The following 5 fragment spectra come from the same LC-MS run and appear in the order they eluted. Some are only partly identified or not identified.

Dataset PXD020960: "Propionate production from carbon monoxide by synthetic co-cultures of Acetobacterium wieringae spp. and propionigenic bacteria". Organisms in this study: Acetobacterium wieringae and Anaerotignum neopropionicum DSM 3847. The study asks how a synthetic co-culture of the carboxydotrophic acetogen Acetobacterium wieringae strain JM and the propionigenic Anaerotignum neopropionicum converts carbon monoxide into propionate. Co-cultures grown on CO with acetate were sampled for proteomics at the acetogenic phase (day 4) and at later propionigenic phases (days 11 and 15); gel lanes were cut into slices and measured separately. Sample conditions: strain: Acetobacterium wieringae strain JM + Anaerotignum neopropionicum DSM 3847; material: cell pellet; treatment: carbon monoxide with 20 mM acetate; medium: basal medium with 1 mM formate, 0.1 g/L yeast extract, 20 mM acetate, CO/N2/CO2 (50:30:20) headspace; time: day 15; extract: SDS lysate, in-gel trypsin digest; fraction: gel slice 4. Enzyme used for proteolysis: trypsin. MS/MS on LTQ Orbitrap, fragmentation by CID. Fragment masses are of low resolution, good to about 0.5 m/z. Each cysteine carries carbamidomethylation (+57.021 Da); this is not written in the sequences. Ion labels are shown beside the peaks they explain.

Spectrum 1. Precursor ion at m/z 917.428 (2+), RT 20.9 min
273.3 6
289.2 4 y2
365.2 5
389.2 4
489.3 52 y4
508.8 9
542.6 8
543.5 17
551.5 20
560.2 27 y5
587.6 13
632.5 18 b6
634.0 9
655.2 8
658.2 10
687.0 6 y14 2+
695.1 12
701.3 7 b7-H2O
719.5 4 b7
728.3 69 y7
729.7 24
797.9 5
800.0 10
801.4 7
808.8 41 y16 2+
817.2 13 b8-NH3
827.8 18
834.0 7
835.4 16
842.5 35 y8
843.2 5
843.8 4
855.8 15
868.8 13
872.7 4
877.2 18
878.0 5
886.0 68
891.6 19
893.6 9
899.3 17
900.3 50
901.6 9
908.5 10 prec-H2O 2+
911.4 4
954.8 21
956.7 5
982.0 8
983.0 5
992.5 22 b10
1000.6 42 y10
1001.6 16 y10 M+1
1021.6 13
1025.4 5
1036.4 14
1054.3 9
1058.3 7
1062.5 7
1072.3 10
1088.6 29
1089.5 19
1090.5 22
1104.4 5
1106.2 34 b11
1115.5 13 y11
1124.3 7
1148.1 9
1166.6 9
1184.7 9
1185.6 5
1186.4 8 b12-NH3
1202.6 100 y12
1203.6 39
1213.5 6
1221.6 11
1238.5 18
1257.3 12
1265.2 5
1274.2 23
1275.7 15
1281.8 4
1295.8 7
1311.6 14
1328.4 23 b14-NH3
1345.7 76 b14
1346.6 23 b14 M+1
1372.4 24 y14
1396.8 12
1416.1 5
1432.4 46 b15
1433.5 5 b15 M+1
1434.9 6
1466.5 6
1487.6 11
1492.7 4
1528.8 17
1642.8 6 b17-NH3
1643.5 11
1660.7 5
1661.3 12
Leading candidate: AM[Oxidation]ENGISDGTNPAASINR
P(correct): 99%

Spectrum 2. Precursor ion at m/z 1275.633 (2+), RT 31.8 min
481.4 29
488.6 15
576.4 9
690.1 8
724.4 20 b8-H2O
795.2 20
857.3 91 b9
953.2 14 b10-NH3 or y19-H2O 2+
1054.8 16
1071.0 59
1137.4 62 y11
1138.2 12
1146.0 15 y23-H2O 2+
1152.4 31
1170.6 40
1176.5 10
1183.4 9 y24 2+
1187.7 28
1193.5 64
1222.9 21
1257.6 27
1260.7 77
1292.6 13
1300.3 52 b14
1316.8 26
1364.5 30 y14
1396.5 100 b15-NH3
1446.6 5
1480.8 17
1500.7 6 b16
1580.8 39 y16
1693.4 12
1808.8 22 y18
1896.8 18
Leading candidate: IAGNNGTNDITDGGLSTAM[Oxidation]GSVEVIK
P(correct): 90%

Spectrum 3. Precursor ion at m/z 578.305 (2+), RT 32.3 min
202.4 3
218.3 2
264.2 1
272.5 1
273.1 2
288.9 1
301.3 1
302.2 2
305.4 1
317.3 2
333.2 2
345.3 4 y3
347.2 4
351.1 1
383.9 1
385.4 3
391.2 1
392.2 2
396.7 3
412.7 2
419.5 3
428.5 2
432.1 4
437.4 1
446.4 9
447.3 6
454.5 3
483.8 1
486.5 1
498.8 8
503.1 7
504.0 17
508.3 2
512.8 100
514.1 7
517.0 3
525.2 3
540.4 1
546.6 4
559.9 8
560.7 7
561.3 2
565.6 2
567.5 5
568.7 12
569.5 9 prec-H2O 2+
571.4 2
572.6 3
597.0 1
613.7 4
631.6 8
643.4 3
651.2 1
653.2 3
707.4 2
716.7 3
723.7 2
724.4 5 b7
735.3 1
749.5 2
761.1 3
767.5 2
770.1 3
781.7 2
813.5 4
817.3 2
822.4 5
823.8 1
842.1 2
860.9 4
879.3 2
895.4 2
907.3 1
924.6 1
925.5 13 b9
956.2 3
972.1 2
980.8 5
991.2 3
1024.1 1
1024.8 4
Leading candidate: QEGPIQASNVL
P(correct): 85%

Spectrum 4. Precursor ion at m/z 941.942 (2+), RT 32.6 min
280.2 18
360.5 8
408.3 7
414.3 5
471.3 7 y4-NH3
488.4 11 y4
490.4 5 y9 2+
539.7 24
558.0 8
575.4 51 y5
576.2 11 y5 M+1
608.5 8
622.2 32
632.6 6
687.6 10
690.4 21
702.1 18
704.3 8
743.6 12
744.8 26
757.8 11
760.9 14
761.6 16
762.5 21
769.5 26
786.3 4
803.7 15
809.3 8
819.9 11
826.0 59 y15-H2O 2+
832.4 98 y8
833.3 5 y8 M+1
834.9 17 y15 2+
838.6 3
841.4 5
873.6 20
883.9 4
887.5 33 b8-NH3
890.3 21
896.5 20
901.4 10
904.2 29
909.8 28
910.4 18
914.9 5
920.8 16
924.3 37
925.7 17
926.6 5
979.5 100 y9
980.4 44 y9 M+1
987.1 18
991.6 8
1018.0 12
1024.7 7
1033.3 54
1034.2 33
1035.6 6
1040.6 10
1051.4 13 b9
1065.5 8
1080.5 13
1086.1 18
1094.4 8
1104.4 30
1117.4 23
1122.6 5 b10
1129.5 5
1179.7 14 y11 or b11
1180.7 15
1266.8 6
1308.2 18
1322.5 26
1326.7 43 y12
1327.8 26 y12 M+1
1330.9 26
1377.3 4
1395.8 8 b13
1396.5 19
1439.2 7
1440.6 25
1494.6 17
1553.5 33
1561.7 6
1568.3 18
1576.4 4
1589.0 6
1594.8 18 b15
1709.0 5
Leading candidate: TLN[Deamidated]NLM[Oxidation]EAFAGESQANR
P(correct): 55%
Close rivals: TLNN[Deamidated]LM[Oxidation]EAFAGESQANR [40%]
Positional isomers that this scan does not fully resolve.

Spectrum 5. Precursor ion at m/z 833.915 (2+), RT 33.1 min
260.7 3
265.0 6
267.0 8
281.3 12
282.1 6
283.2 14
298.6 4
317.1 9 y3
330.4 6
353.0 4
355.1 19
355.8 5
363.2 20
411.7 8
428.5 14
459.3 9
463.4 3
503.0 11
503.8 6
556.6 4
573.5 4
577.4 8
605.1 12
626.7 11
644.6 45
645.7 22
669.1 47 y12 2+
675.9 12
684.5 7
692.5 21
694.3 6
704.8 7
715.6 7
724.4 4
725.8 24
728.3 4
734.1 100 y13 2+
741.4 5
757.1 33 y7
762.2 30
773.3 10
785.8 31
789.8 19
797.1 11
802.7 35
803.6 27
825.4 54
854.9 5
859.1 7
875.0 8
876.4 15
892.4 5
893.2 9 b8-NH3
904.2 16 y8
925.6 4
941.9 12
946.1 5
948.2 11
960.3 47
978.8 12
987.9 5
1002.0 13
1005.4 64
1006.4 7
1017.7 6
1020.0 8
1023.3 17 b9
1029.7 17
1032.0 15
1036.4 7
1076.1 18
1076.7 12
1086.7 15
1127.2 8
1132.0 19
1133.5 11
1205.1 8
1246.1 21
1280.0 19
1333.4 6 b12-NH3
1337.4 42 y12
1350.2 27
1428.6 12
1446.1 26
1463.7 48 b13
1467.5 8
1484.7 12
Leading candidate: SLEGNM[Oxidation]DFIAQQIGK
P(correct): 99%